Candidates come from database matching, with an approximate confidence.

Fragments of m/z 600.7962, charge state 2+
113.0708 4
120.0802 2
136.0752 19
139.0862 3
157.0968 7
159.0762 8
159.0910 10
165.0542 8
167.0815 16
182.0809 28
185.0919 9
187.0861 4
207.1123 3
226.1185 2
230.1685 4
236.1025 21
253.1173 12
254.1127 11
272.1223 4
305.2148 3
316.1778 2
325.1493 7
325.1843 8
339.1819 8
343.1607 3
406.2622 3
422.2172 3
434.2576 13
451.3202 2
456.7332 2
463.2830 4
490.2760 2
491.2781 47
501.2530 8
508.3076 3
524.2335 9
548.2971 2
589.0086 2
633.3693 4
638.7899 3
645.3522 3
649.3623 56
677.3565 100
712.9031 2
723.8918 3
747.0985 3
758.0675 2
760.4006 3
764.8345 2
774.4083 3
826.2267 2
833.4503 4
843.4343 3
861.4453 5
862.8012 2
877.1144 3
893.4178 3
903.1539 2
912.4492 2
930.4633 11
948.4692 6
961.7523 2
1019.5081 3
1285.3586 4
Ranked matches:
  (+304.21)-EGWPSSAY | 99%
Molecular formula: C49[13C]7H78N10[15N]2O17 | Precursor mass error: -0.4 ppm | Share of listed intensity explained: 73% | From protein: Carbonyl reductase [NADPH] 1 (CBR1, P16152) | Protein positions: 187-194 | Observed mass: 1199.578 Da | Specificity: one end was not made by the enzyme
Peak labels: 136.0752 Imm-Y, 157.0968 internal PS-CO, 159.0762 internal SA, 159.0910 Imm-W, 167.0815 internal PS-H2O, 182.0809 y1, 185.0919 internal PS, 253.1173 y2, 254.1127 internal PSS-H2O, 272.1223 internal PSS, 305.2148 whole tag, 343.1607 internal PSSA, 406.2622 a1, 434.2576 b1, 463.2830 a2, 491.2781 b2, 524.2335 y5, 649.3623 a3, 677.3565 b3, 774.4083 b4, 833.4503 a5, 843.4343 b5-H2O, 861.4453 b5, 930.4633 b6-H2O, 948.4692 b6, 1019.5081 b7

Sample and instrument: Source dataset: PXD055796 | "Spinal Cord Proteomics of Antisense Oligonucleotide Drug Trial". The sample was sourced from Homo sapiens. Protease used: trypsin. The peptide ions were fragmented by HCD; the mass spectrometer was Orbitrap Astral.